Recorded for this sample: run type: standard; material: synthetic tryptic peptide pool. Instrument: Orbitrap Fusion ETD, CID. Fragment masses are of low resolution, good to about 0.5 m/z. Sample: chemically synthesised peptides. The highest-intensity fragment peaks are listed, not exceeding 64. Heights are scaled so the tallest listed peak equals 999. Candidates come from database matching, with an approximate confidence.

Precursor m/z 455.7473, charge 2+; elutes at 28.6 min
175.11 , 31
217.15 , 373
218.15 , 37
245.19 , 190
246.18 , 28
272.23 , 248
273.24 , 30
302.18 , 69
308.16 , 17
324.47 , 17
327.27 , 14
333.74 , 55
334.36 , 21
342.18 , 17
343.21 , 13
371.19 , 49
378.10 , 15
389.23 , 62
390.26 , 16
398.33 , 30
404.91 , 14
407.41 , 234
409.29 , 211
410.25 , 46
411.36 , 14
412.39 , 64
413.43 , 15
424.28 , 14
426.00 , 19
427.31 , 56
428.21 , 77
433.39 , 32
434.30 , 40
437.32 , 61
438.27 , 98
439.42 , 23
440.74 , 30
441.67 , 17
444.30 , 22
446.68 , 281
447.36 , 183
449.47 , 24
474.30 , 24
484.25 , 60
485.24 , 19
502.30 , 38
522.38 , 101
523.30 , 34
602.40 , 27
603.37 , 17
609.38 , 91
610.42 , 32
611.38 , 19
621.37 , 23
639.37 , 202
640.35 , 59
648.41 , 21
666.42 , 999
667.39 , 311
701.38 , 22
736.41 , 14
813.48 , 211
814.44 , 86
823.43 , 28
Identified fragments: 175.11 (y1 +R), 272.23 (y2 +P), 409.29 (y3 +H), 522.38 (y4 +I), 609.38 (y5 +S), 666.42 (y6 +G), 333.74 (y6^2), 813.48 (y7 +F), 407.41 (y7^2), 245.19 (b2 +PF), 302.18 (b3 +G), 389.23 (b4 +S), 502.30 (b5 +I), 639.37 (b6 +H), 736.41 (b7 +P), 648.41 (y6-18), 371.19 (b4-18), 484.25 (b5-18), 621.37 (b6-18), 217.15 (a2), 474.30 (a5), 446.68 (precursor-18^2), 390.26 (b4 13C), 410.25 (y3 13C), 485.24 (b5-18 13C), 523.30 (y4 13C), 610.42 (y5 13C), 640.35 (b6 13C), 667.39 (y6 13C), 814.44 (y7 13C)
Interpretation: PFGSIHPR
Confidence: 0.99
Calculated mass: 909.4821 Da
Share of listed intensity explained: 78%
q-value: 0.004